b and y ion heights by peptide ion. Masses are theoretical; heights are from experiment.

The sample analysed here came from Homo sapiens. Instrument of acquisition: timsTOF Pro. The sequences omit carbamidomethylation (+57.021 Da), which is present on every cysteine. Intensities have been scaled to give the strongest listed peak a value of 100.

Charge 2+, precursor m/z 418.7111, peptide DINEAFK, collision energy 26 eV
229.118,"51" b2
294.181,"100" y2
365.218,"66" y3
494.261,"72" y4
608.304,"93" y5
721.388,"26" y6

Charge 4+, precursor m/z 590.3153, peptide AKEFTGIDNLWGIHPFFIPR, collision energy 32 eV
272.172,"87" y2
329.182,"49" b3
385.256,"100" y3
388.726,"92" y6++
457.256,"60" y7++
488.740,"93" b9++
532.324,"47" y4
542.309,"52" y9++
577.298,"25" b5
634.320,"72" b6
635.348,"66" y10++
679.393,"65" y5
748.912,"58" y12++
776.445,"53" y6
862.430,"49" b8
913.504,"68" y7
976.473,"76" b9
1026.588,"41" y8
1083.610,"9" y9

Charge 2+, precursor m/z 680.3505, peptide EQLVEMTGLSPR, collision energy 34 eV
258.108,"54" b2
272.172,"33" y2
359.204,"28" y3
371.193,"40" b3
470.261,"17" b4
472.288,"31" y4
529.309,"100" y5
599.304,"21" b5
630.357,"25" y6
730.344,"18" b6
761.397,"19" y7
890.440,"57" y8
989.508,"59" y9
1102.593,"11" y10

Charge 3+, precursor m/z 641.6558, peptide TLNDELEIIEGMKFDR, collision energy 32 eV
329.182,"100" b3
437.214,"42" y3
498.253,"66" y8++
554.795,"63" y9++
565.309,"52" y4
573.251,"51" b5
619.316,"39" y10++
675.858,"32" y11++
686.336,"43" b6
696.350,"38" y5
740.379,"6" y12++
753.371,"88" y6
797.893,"52" y13++
815.378,"17" b7
854.914,"46" y14++
874.924,"36" b15++
882.414,"59" y7
995.498,"34" y8
1108.582,"52" y9
1237.625,"21" y10

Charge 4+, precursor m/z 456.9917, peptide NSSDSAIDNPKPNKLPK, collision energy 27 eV
244.166,"63" y2
357.250,"67" y3
412.771,"57" y7++
461.298,"94" y8++
485.345,"68" y4
491.173,"38" b5
518.319,"96" y9++
562.210,"60" b6
575.833,"79" y10++
599.388,"65" y5
632.375,"93" y11++
696.440,"64" y6
768.923,"100" y14++
824.535,"92" y7
921.588,"76" y8

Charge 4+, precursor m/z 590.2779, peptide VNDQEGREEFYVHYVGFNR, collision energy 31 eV
400.188,"34" b7++
436.230,"28" y3
446.725,"56" y7++
493.252,"38" y4
496.259,"40" y8++
577.791,"28" y9++
586.247,"21" b5
592.320,"83" y5
651.325,"18" y10++
684.297,"46" b11++
715.846,"30" y11++
755.383,"100" y6
780.367,"14" y12++
799.369,"17" b7
892.442,"26" y7
991.511,"27" y8
1204.523,"8" b10
1367.586,"24" b11

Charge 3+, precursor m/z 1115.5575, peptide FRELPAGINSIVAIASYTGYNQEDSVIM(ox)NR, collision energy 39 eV
289.162,"38" y2
436.197,"100" y3
442.753,"5" b8++
499.775,"53" b9++
543.291,"94" b10++
546.303,"19" b4
549.281,"72" y4
599.833,"71" b11++
648.350,"43" y5
649.367,"49" b12++
684.885,"50" b13++
735.382,"39" y6
741.427,"77" b14++
771.846,"42" y13++
776.946,"37" b15++
820.462,"38" b16++
850.409,"50" y7
853.378,"13" y14++
884.499,"39" b8
896.894,"44" y15++
901.994,"58" b17++
932.413,"43" y16++
952.517,"33" b18++
979.451,"28" y8
981.028,"35" b19++
988.955,"24" y17++
1024.473,"55" y18++
1062.560,"90" b20++
1085.574,"30" b10
1107.510,"23" y9
1183.611,"34" b22++
1221.553,"23" y10
1248.132,"32" b23++
1368.763,"28" b13
1384.616,"6" y11
1441.638,"29" y12
1456.727,"43" y27++
1542.685,"17" y13
1639.917,"14" b16

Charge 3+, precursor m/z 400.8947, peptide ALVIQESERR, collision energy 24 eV
284.197,"35" b3
331.220,"34" y2
402.702,"87" y6++
459.244,"77" y7++
508.778,"100" y8++
547.295,"25" y4
565.320,"65" y9++
676.337,"65" y5
804.396,"27" y6
917.480,"12" y7

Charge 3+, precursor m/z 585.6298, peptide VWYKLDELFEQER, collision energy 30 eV
286.155,"78" b2
304.162,"65" y2
354.669,"52" y5++
432.220,"84" y3
449.218,"42" b3
561.263,"79" y4
577.313,"45" b4
653.836,"92" y10++
708.331,"100" y5
726.364,"47" b11++
821.415,"34" y6
828.407,"49" y12++
934.467,"67" b7
1047.551,"26" b8
1065.485,"40" y8
1178.569,"49" y9

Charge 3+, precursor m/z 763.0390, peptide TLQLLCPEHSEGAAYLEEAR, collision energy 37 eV
215.139,"29" b2
246.156,"29" y2
343.198,"98" b3
375.199,"28" y3
456.282,"15" b4
504.241,"19" y4
569.366,"21" b5
590.295,"21" b10++
598.283,"13" y11++
617.325,"49" y5
654.816,"17" b11++
666.813,"39" y12++
683.327,"16" b12++
718.846,"19" b13++
729.396,"19" b6
731.334,"6" y13++
779.860,"51" y14++
780.389,"26" y6
851.426,"44" y7
859.876,"46" y15++
916.418,"100" y16++
922.463,"19" y8
972.960,"57" y17++
979.484,"19" y9
1036.989,"35" y18++
1108.527,"9" y10
1195.559,"22" y11
1308.625,"6" b11
1332.618,"6" y12
1558.713,"5" y14

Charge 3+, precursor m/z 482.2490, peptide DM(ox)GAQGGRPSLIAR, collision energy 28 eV
263.070,"32" b2
320.091,"11" b3
359.240,"18" y3
391.128,"24" b4
435.269,"55" y8++
443.695,"32" b9++
463.780,"38" y9++
472.324,"20" y4
527.809,"40" y10++
559.356,"28" y5
563.328,"69" y11++
591.839,"100" y12++
656.409,"53" y6